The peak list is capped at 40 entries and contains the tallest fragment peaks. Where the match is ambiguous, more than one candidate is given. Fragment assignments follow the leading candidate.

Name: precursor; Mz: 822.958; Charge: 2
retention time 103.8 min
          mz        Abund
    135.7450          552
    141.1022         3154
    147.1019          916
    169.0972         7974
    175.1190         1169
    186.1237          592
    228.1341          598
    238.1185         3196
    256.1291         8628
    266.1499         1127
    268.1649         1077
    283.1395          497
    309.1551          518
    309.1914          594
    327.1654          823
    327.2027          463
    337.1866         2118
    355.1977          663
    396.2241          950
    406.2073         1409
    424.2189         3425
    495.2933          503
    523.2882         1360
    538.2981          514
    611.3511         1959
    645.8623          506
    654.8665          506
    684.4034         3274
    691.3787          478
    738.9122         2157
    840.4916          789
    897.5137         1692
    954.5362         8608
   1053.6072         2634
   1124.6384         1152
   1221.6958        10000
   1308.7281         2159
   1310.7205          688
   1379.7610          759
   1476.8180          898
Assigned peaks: 1221.6958 (y13), 256.1291 (int PAS), 954.5362 (y10), 169.0972 (b2), 424.2189 (b5), 684.4034 (y6), 238.1185 (int PAS-18), 141.1022 (a2), 1053.6072 (y11), 1308.7281 (y14), 738.9122 (y16^2), 337.1866 (b4), 611.3511 (y13^2), 897.5137 (y9), 406.2073 (b5-18), 523.2882 (int PASPAV), 175.1190 (y1), 1124.6384 (y12), 266.1499 (b3), 268.1649 (int PAV), 396.2241 (a5), 1476.8180 (y16), 327.1654 (int APAS), 840.4916 (y8), 1379.7610 (y15), 355.1977 (int SPAV), 228.1341 (int AVG), 309.1914 (a4), 654.8665 (y14^2), 645.8623 (y14-18^2), 691.3787 (b8)
Potential peptides:
  PAPASPAVGGGVPALVER [99%]
Intensity explained: 94%
Bonds covered: 11 of 17
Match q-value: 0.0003
Protein match: Uncharacterized protein (CHLRE_02g091900v5, A0A2K3E1D8)
Protein positions: 574-591
Taxon: Chlamydomonas reinhardtii
Measured neutral mass: 1643.901 Da
Residues whose order the peaks leave open: P1-A2, G11-V12, P13-E17

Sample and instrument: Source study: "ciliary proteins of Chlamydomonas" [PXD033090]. organism=Chlamydomonas reinhardtii. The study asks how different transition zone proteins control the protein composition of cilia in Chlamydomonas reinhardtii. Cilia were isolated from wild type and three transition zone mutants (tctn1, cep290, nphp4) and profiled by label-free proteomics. Cilia isolated by pH shock deciliation and sucrose gradient; RIPA lysis, acetone precipitation, reduction/alkylation, trypsin digestion in SDC; nano-LC C18 (EASY-nLC1200) on Q Exactive HF-X, DDA top 20 HCD; label-free quantification. Recorded for this sample: strain: 21gr (CC-1690, mt+); genotype: wild type; material: cilia. The proteins had been digested by trypsin. Frag. method: HCD.